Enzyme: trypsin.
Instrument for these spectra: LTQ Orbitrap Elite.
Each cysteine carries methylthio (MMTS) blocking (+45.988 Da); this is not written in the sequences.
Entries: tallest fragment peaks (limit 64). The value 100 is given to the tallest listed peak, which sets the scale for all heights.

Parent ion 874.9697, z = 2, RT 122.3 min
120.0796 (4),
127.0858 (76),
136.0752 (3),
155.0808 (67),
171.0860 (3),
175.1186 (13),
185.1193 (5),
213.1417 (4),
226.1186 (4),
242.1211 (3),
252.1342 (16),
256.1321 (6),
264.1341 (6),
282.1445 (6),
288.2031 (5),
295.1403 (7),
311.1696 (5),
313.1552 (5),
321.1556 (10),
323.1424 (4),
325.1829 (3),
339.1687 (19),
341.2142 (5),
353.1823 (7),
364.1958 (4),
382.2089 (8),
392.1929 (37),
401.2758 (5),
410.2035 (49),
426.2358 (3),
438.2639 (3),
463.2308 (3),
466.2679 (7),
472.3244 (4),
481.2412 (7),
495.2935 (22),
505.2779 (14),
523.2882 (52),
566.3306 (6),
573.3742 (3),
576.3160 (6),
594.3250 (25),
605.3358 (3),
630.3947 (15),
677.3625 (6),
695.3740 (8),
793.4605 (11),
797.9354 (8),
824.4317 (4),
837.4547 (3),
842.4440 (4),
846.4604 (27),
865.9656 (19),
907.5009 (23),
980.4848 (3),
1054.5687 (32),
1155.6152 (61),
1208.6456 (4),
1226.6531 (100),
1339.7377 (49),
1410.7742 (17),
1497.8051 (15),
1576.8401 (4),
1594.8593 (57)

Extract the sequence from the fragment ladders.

Precursor m/z 874.9697 at 2+ works out to 1747.925 Da neutral mass.

From the C-terminus, the y series, with water plus one proton (19.018) as its origin:
y1 175.1186: +156.1008 = R
y2 288.2031: +113.0845 = L/I
y4 472.3244: +184.1213 = a gap that may be A + L/I (this step gives no order)
y5 573.3742: +101.0498 = T
y6 630.3947: +57.0205 = G
y7 793.4605: +163.0658 = Y
y8 907.5009: +114.0404 = N
y9 1054.5687: +147.0678 = F
y10 1155.6152: +101.0465 = T
y11 1226.6531: +71.0379 = A
y12 1339.7377: +113.0846 = L/I
y13 1410.7742: +71.0365 = A
y14 1497.8051: +87.0309 = S
y15 1594.8593: +97.0542 = P
Taking the last y ion from MH+ leaves 154.07 = a gap that may be G + P (this step gives no order)

b series read N-terminus first; origin at a proton (1.007):
b2 155.0808: +154.0735 = a gap that may be G + P (this step gives no order)
b3 252.1342: +97.0534 = P
b4 339.1687: +87.0345 = S
b5 410.2035: +71.0348 = A
b6 523.2882: +113.0847 = L/I
b7 594.3250: +71.0368 = A
b8 695.3740: +101.0490 = T
b9 842.4440: +147.0700 = F

Reading, N- to C-terminus: [154.0735]PSALATFNYGT[184.1213]LR (unresolved stretches are given as masses). Each L may be isoleucine.

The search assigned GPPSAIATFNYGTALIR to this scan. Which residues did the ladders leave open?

Gap 154.0735 -> GP (154.074)
Gap 184.1213 -> AL (184.121)
Its calculated mass is 1747.926 Da, and the precursor gives 1747.925.

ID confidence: 0.99
Labelled peaks:
1226.65,y11
127.09,a2
155.08,b2
1155.62,y10
1594.86,y15
523.29,b6
410.20,b5
1339.74,y12
392.19,b5-H2O
1054.57,y9
846.46,y16^2+
594.33,b7
907.50,y8
495.29,a6
339.17,b4
865.97,parent-H2O^2+
1410.77,y13
252.13,b3
630.39,y6
1497.81,y14
505.28,b6-H2O
175.12,y1
793.46,y7
321.16,b4-H2O
382.21,a5
695.37,b8
797.94,y15^2+
353.18,internal-PPSA
466.27,internal-PPSAI
576.32,b7-H2O
282.14,internal-PPS
264.13,internal-PPS-H2O
677.36,b8-H2O
566.33,a7
311.17,a4
288.20,y2
1208.65,y11-H2O
120.08,imm. F
842.44,b9
472.32,y4
824.43,b9-H2O
1576.84,y15-H2O
837.45,y16-H2O^2+
136.08,imm. Y
573.37,y5